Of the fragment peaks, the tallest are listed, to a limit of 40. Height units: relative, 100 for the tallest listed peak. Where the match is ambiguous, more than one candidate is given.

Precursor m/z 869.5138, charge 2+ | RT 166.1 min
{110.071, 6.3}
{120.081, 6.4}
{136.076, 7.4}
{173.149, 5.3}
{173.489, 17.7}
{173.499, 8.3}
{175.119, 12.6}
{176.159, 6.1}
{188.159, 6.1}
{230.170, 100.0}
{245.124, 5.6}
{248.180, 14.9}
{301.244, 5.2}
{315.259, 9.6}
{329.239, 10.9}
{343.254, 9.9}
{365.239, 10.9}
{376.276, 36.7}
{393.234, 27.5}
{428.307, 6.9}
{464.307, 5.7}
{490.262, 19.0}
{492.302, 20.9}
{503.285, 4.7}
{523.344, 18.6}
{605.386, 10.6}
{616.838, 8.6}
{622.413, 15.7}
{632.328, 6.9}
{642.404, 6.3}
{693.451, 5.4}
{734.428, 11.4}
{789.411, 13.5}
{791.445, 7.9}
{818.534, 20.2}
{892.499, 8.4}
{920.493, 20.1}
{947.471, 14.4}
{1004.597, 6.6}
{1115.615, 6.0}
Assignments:
mz,ion
120.081,imm. F
136.076,imm. Y
230.170,cleaved tag
365.239,a1
376.276,y1
393.234,b1
464.307,a2
492.302,b2
523.344,y2
605.386,b3
622.413,y3
734.428,b4
791.445,b5
818.534,y5
892.499,a6
920.493,b6
1004.597,y7
Best candidate: [+229.1629]-YVLEGEPVVFK[+229.1629]
Match confidence: 99%
Modified residues: a TMT 6/10/11-plex tag on the N-terminus and a TMT 6/10/11-plex tag on K11
Molecular formula: C78[13C]8H134N14[15N]2O21
Precursor error: +0.7 ppm
Bond coverage: 9 of 10
Further peaks fit a co-eluting peptide: [+229.1629]-IC[+57.0215]ELSDLADEVSR (2+), giving y1 175.119, y4 490.262, b2 503.285, b3 632.328, y7 789.411, b6 947.471

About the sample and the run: This one is from Sus scrofa domesticus. enzyme=trypsin. Setup: Orbitrap Fusion, HCD.